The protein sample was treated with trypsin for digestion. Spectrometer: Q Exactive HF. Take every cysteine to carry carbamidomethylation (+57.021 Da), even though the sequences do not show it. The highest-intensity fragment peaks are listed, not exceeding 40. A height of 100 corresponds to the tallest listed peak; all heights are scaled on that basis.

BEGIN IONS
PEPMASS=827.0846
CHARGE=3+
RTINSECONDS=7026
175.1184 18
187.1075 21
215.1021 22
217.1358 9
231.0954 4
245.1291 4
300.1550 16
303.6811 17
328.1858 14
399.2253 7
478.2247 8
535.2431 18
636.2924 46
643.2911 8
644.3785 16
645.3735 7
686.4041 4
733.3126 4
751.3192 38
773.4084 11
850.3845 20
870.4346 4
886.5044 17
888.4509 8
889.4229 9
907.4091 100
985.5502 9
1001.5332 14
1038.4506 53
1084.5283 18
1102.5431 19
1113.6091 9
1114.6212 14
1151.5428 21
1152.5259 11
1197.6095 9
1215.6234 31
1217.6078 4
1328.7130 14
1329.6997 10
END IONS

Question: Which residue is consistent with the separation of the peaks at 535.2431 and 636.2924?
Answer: Between the peaks lies a gap of 101.0493, matching threonine (T), for which the residue mass is 101.0477.

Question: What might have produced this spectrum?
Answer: {"DVIADEKPFSILLMGVDTGSSER": "99%"}

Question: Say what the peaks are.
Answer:
175.1184 y1
478.2247 y4
535.2431 y5
636.2924 y6
751.3192 y7
850.3845 y8
907.4091 y9
1038.4506 y10
1151.5428 y11
215.1021 b2
328.1858 b3
399.2253 b4
643.2911 b6
1102.5431 b10
1215.6234 b11
1328.7130 b12
733.3126 y7-H2O
1084.5283 b10-H2O
1197.6095 b11-H2O
187.1075 a2
245.1291 internal PF
300.1550 internal IAD

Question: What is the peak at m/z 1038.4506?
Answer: m/z 1038.4506 is due to y10, that is, the last 10 residues (MGVDTGSSER), charge 1+.